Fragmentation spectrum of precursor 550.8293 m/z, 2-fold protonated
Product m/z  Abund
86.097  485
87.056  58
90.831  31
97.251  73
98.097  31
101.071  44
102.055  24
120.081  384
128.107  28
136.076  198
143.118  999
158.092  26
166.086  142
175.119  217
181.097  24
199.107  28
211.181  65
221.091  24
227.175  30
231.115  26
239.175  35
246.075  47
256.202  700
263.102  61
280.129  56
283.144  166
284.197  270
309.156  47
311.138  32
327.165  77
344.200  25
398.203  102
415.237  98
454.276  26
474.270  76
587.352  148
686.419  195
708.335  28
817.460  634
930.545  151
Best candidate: (+57.02)-LLMVLALDR
Confidence: fairly high
Other contenders: none in contention
Modifications: carbamidomethylation on the N-terminus
Mass error: +1.5 ppm
Explained intensity: 69%
Cleavages seen: 6 of 8
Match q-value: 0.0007
Annotated peaks:
* 175.12 = y1
* 474.27 = y4
* 587.35 = y5
* 686.42 = y6
* 817.46 = y7
* 930.55 = y8
* 284.20 = b2
* 415.24 = b3
* 158.09 = y1-17
* 143.12 = a1
* 256.20 = a2
* 231.12 = internal-MV
* 344.20 = internal-LMV
* 86.10 = Imm-L/I

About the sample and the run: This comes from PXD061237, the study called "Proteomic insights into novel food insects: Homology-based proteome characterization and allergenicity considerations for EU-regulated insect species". Recorded for this sample: material: dried whole insect powder. Proteins were cut into peptides with trypsin. Instrument used: Q Exactive HF.